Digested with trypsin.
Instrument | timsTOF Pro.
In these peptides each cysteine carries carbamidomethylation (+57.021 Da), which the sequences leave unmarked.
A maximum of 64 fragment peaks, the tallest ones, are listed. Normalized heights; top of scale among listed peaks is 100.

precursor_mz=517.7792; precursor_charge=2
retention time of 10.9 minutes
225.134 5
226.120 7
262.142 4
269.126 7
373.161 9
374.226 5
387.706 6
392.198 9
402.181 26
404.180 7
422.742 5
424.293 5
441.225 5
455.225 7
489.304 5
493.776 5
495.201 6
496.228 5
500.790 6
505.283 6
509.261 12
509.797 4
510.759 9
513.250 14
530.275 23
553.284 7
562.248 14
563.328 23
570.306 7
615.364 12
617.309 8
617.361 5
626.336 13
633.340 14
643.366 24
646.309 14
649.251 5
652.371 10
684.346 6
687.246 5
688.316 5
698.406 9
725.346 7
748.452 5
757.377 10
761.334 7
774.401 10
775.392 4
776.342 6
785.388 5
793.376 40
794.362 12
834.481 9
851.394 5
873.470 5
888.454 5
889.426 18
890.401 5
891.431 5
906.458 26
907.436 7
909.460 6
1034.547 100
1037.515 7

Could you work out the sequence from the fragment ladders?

At charge 2+, a precursor m/z of 517.7792 gives a neutral mass of 1033.544 Da.

y series, read from the C-terminus, beginning at water plus a proton (19.018):
y 392.198: +373.180 = a gap, not read here
y 505.283: +113.085 = L/I
y 633.340: +128.057 = Q
y 793.376: +160.036 = C(+57.02)
y 906.458: +113.082 = L/I
Difference between MH+ and the last y ion: 128.09 = K

In the b series, reading runs from the N-terminus and begins at a proton (1.007):
b 530.275: +529.268 = a gap, not read here
b 643.366: +113.091 = L/I
b 774.401: +131.035 = M
b 888.454: +114.053 = N
Last b -> MH+ - H2O (whole peptide): 128.09 = K

The match is KLCQLMNK (calculated mass 1033.541 Da). Telling L from I takes more than these masses.

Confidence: 0.99
Fragment matches:
392.20,y3
505.28,y4
633.34,y5
793.38,y6
906.46,y7
530.28,b4
643.37,b5
774.40,b6
387.71,b6++
888.45,b7
776.34,y6-NH3
889.43,y7-NH3
513.25,b4-NH3
626.34,b5-NH3
757.38,b6-NH3
374.23,a3
615.36,a5
509.26,precursor-NH3++
1034.55,precursor
402.18,int(LCQ)